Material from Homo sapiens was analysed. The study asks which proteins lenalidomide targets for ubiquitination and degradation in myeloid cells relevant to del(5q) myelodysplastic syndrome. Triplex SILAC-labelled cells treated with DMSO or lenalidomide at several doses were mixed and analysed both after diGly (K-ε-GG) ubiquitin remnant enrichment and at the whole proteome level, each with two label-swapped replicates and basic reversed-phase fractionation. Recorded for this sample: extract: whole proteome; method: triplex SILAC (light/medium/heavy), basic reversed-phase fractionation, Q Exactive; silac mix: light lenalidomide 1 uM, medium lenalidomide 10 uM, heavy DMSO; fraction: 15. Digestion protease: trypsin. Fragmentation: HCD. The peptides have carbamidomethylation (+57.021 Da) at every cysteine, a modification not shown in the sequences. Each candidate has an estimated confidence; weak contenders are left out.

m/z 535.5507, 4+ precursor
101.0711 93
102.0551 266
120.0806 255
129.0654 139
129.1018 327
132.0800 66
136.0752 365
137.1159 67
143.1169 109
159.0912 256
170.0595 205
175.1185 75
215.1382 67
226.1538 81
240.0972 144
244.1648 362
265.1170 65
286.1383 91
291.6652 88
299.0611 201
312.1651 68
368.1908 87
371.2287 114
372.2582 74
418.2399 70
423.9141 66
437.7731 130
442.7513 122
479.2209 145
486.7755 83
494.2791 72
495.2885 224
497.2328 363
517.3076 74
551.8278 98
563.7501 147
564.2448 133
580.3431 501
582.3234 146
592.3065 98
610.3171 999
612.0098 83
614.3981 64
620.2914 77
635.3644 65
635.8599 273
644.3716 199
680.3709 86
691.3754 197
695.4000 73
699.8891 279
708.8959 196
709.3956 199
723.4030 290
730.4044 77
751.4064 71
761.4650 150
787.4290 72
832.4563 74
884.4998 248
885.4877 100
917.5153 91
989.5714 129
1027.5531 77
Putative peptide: (-17.03)-QQKEIIEQGIDLFNKKPK
Confidence in the match: 0.99
Modifications: cyclisation to pyroglutamate on the N-terminus; Theoretical neutral mass: 2138.1736 Da; Intensity explained: 63%; Bonds covered: 14 of 17; From protein: Brefeldin A-inhibited guanine nucleotide-exchange protein 1 (ARFGEF1, Q9Y6D6); Taxon: Homo sapiens
Peak labels: 244.1648 = y2, 372.2582 = y3, 614.3981 = y5, 761.4650 = y6, 437.7731 = y7++, 989.5714 = y8, 495.2885 = y8++, 551.8278 = y9++, 580.3431 = y10++, 644.3716 = y11++, 708.8959 = y12++, 240.0972 = b2, 368.1908 = b3, 497.2328 = b4, 610.3171 = b5, 723.4030 = b6, 129.1018 = y1-H2O, 226.1538 = y2-H2O, 486.7755 = y8-NH3++, 635.3644 = y11-H2O++, 635.8599 = y11-NH3++, 699.8891 = y12-H2O++, 479.2209 = b4-H2O, 592.3065 = b5-H2O, 582.3234 = a5, 286.1383 = internal GID, 371.2287 = internal KEI, 101.0711 = imm(Q), 102.0551 = imm(E), 120.0806 = imm(F), 709.3956 = y12++ isotope